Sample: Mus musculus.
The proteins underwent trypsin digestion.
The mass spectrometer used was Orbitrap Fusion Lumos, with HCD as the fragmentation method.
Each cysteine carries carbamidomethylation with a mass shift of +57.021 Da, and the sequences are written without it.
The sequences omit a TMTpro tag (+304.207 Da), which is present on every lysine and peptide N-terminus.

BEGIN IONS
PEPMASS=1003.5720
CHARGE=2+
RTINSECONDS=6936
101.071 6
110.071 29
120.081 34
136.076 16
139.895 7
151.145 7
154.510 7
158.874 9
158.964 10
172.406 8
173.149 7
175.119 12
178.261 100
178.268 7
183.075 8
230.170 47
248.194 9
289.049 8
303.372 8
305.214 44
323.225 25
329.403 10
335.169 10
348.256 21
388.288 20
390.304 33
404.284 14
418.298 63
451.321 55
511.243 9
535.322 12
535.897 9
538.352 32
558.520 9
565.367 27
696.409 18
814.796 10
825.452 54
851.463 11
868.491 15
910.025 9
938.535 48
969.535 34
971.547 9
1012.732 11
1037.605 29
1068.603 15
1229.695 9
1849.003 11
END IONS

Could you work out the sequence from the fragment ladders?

Precursor m/z 1003.5720, charge 2+, neutral mass 2005.129 Da.

y-ion ladder, read starting at the C-terminus, from H2O plus a proton (19.018):
y1 451.321: +432.303 = K(+304.21)
y2 538.352: +87.031 = S
y? 868.491: +330.139 = an unread stretch
y? 969.535: +101.044 = T
y? 1068.603: +99.068 = V
The whole peptide (MH+) lies 937.53 above the last y ion, matching an unread stretch

Series: b; read from: N-terminus; start: a proton (1.007):
b1 418.298: +417.291 = L/I with the terminal +304.21
b2 565.367: +147.069 = F
b3 696.409: +131.042 = M
b4 825.452: +129.043 = E
b5 938.535: +113.083 = L/I
b6 1037.605: +99.070 = V

Reading, N- to C-terminus: LFMELVT<330.139>SK (unresolved stretches are given as masses). Any L could be I.

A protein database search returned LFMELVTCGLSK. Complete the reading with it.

Gap 330.139 -> C(cam)GL (330.136)
Total: 2005.124 Da calculated, 2005.129 Da from the precursor.

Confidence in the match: 99%
Ion assignments: 120.08 -> imm(F), 305.21 -> tag ion, 390.30 -> a(1), 418.30 -> b(1), 451.32 -> y(1), 538.35 -> y(2), 565.37 -> b(2), 696.41 -> b(3), 825.45 -> b(4), 851.46 -> y(5)-17, 868.49 -> y(5), 938.54 -> b(5), 969.54 -> y(6), 1037.61 -> b(6), 1068.60 -> y(7)